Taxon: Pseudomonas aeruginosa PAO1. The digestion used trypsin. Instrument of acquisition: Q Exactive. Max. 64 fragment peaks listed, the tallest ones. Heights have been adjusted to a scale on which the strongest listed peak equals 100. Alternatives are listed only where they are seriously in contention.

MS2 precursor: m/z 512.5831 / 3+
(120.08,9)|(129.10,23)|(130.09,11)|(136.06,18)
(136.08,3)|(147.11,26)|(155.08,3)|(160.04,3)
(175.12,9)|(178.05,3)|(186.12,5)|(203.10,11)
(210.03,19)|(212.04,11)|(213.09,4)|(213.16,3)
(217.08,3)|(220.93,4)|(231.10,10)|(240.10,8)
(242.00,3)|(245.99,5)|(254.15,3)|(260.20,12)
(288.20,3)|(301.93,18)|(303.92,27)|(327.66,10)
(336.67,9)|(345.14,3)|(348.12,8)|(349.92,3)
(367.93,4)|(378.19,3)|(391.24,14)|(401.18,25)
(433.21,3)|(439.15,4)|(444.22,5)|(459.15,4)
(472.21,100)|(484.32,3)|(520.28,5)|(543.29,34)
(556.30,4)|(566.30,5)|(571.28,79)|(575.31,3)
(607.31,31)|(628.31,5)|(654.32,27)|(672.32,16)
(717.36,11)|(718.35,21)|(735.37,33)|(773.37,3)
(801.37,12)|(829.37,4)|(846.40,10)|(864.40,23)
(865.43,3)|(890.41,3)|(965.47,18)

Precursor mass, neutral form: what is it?
Applying (m/z − 1.00728) × 3 yields 1534.727 Da.

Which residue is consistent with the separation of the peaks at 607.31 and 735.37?
gap=128.06; residue=glutamine (Q); residue mass=128.06

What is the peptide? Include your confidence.
RDEAVTEQSEMLK
Certainty: 99%

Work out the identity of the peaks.
147.11 y1 | 260.20 y2 | 391.24 y3 | 520.28 y4 | 607.31 y5 | 735.37 y6 | 864.40 y7 | 401.18 b3 | 472.21 b4 | 571.28 b5 | 336.67 b6²⁺ | 801.37 b7 | 129.10 y1-H2O | 130.09 y1-NH3 | 717.36 y6-H2O | 718.35 y6-NH3 | 846.40 y7-H2O | 654.32 b6-H2O | 327.66 b6-H2O²⁺ | 444.22 a4 | 543.29 a5 | 773.37 a7 | 203.10 int TE-CO | 213.09 int TE-H2O | 217.08 int SE | 231.10 int TE | 345.14 int EQS | 348.12 int SEM

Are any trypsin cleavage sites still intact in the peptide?
Cleavage did not occur after R1; the total is 1.

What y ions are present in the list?
y1, y2, y3, y4, y5, y6 and y7.

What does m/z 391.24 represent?
m/z 391.24 is due to y3, that is, the last 3 residues (MLK), charge 1+.

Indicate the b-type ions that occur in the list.
b3, b4, b5, b6 and b7.